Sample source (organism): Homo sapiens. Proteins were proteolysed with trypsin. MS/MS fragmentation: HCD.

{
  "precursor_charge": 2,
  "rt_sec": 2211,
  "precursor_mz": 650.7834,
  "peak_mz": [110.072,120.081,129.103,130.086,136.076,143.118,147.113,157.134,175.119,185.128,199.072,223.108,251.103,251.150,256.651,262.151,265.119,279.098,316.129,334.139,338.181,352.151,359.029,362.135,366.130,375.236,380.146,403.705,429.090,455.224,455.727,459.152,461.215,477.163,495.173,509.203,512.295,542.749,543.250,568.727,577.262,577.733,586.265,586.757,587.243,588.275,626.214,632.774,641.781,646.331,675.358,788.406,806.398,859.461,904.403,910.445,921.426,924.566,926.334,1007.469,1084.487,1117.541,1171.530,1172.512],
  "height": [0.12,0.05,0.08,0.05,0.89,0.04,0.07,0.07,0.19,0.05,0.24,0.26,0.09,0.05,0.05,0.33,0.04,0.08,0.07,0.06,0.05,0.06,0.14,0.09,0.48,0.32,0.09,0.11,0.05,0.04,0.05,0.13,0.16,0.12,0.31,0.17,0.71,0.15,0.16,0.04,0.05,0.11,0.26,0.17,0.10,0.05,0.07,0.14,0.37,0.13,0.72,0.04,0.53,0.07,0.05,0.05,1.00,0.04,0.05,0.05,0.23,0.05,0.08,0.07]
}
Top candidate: (ac)-SSYDMYHLSR (confident, 99%)
Mods: acetylation on the N-terminus | Chemical formula: C56H81N15O19S | Share of listed intensity explained: 79% | Residues the ladder does not order: none
Fragment assignments: 110.072 -> immonium H, 136.076 -> immonium Y, 175.119 -> y(1), 199.072 -> b(2)-H2O, 223.108 -> int(SY-CO), 251.103 -> int(SY), 251.150 -> int(HL), 262.151 -> y(2), 279.098 -> int(YD), 338.181 -> y(5)++, 352.151 -> a(3), 362.135 -> b(3)-H2O, 366.130 -> int(SYD), 375.236 -> y(3), 380.146 -> b(3), 403.705 -> y(6)++, 461.215 -> y(7)++, 477.163 -> b(4)-H2O, 495.173 -> b(4), 512.295 -> y(4), 542.749 -> y(8)++, 543.250 -> y(8)++ iso1, 577.262 -> y(9)-H2O++, 586.265 -> y(9)++, 626.214 -> b(5), 641.781 -> precursor-H2O++, 675.358 -> y(5), 806.398 -> y(6), 904.403 -> y(7)-NH3, 921.426 -> y(7), 926.334 -> b(7), 1084.487 -> y(8), 1171.530 -> y(9)